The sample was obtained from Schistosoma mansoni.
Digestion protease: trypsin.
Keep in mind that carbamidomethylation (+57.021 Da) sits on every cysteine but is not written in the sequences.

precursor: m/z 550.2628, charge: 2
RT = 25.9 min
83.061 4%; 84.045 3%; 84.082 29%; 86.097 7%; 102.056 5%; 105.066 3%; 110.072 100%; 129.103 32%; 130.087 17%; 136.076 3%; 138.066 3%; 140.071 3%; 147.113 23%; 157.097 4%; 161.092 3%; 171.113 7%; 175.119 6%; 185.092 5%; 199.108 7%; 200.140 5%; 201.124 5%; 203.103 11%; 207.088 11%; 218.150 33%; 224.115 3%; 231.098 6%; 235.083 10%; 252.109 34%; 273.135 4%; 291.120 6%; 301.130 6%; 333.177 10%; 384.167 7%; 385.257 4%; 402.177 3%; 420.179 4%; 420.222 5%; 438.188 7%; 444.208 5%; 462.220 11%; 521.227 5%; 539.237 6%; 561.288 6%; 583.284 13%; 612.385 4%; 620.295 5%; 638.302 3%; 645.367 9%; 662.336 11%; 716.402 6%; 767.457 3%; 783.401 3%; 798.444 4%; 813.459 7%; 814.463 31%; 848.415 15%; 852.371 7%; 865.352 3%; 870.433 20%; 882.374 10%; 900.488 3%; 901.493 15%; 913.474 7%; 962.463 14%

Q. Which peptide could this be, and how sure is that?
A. HNWTVEDAK
Reliability: 99%

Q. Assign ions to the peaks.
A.
- 147.113: y1
- 218.150: y2
- 333.177: y3
- 462.220: y4
- 561.288: y5
- 662.336: y6
- 848.415: y7
- 962.463: y8
- 252.109: b2
- 438.188: b3
- 539.237: b4
- 638.302: b5
- 882.374: b7
- 129.103: y1-18
- 130.087: y1-17
- 200.140: y2-18
- 201.124: y2-17
- 444.208: y4-18
- 235.083: b2-17
- 420.179: b3-18
- 521.227: b4-18
- 620.295: b5-18
- 865.352: b7-17
- 224.115: a2
- 273.135: internal-NW-28
- 301.130: internal-NW
- 384.167: internal-NWT-18
- 402.177: internal-NWT
- 84.045: E-18 immonium
- 84.082: K-17 immonium
- 102.056: E immonium
- 110.072: H immonium
Probable second peptide in the scan: TPSPAAQSALR, 2+, precursor 549.80. Ions: y1 175.119, b2 199.108, y6 645.367, y7 716.402, y8 813.459, y9 900.488